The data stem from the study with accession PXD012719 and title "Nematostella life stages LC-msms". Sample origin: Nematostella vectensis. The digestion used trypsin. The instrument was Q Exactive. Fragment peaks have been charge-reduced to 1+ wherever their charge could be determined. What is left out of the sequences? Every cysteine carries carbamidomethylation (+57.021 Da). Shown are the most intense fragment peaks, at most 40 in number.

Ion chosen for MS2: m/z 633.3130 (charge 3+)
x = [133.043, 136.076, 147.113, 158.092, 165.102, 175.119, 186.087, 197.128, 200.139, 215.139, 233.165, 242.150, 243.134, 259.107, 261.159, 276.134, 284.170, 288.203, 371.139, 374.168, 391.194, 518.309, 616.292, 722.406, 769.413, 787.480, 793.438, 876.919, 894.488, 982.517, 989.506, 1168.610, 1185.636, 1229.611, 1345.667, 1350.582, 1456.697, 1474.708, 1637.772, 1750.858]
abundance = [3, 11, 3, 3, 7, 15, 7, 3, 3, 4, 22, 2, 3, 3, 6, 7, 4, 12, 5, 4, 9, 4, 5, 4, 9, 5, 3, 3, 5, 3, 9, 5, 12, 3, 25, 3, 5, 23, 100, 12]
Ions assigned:
* 175.119 = y1
* 288.203 = y2
* 787.480 = y6
* 1185.636 = y9
* 1345.667 = y10
* 1474.708 = y11
* 1637.772 = y12
* 1750.858 = y13
* 261.159 = b2
* 158.092 = y1-NH3
* 1168.610 = y9-NH3
* 1456.697 = y11-H2O
* 233.165 = a2
* 197.128 = int. LT-H2O
* 215.139 = int. LT
* 243.134 = int. EL
* 133.043 = Imm-C(cam)
* 136.076 = Imm-Y
Best match: FLYECPWDRLTELR
ID confidence: 99%
Other contenders: none
Modified residues: only the fixed ones
Molecular formula: C87H128N22O24S
Theoretical neutral mass: 1896.9193 Da
Precursor error: -1.1 ppm
Bond coverage: 8 of 13
Species: Nematostella vectensis